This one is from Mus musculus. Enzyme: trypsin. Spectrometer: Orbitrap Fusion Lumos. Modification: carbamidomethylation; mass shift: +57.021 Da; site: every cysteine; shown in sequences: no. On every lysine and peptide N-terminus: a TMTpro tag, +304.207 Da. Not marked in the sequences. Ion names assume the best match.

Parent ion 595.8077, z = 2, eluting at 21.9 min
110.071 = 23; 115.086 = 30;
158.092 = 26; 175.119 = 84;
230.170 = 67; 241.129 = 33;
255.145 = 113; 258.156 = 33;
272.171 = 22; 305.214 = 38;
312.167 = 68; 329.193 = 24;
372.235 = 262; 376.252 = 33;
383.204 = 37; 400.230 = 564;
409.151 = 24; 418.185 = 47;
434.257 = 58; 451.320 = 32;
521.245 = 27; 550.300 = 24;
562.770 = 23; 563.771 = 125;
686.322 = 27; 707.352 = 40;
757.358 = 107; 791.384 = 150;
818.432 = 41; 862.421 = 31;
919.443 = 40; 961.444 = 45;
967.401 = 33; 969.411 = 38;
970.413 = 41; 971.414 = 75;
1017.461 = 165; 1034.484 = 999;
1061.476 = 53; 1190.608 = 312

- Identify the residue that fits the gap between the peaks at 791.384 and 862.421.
  The peaks are 71.037 apart, matching alanine (A) with residue mass 71.037.

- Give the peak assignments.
  175.119 = y1, 272.171 = y2, 329.193 = y3, 400.230 = y4, 686.322 = y8, 757.358 = y9, 434.257 = b1, 791.384 = b6, 862.421 = b7, 919.443 = b8, 158.092 = y1-NH3, 255.145 = y2-NH3, 312.167 = y3-NH3, 383.204 = y4-NH3, 1190.608 = prec, 305.214 = tag ion

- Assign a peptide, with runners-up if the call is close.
  #1 EAGGGDAGPR: 0.99

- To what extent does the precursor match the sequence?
  The theoretical m/z is 595.8079, which gives an error of -0.3 ppm.

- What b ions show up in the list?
  b1, b6, b7 and b8.

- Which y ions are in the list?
  y1, y2, y3, y4, y8 and y9.